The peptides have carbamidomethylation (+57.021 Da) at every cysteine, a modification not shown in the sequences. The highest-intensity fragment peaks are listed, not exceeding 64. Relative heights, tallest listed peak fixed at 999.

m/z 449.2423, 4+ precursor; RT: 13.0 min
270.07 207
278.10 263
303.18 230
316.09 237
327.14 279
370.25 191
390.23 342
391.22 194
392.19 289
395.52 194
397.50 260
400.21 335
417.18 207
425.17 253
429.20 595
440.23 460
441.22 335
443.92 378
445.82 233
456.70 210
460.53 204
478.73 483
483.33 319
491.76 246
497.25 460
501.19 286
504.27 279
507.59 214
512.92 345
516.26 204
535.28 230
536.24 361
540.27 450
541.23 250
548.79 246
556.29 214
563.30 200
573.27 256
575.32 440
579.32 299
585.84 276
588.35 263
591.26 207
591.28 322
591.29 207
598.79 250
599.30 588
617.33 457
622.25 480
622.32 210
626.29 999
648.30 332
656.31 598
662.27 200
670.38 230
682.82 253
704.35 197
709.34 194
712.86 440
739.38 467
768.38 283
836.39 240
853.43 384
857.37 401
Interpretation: KIQINTDKNIEGHQR (0.99)
Modified residues: none; Chemical formula: C75H128N26O25; Precursor error: -8.0 ppm; Matched intensity: 33%; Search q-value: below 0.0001; Measured neutral mass: 1792.940 Da; Order not fixed by the main ion series: K1-Q3, T6-K8, Q14-R15
Fragment ions: y5 at 626.29, y11^2 at 656.31, y10^2 at 599.30, y6 at 739.38, y3 at 440.23, y4 at 497.25, y9-NH3^2 at 540.27, y12^2 at 712.86, y7 at 853.43, b10^3 at 390.23, b4 at 483.33, y13-NH3^2 at 768.38, y7-NH3 at 836.39, y2 at 303.18, y12-NH3^2 at 704.35, b3 at 370.25

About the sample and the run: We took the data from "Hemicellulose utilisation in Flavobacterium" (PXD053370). Organism: Flavobacterium sp. F52. Whole-cell proteomics of Flavobacterium strains grown on xyloglucan versus glucose as sole carbon source to identify the machinery for xyloglucan utilisation. Triplicate cultures were compared by label-free quantification, revealing an induced polysaccharide utilisation locus (XyGUL). Conditions of this sample: strain: DSM2064 (UW101); material: whole cells; medium: minimal A medium with xyloglucan. The digestion used trypsin. Spectra from Orbitrap Fusion.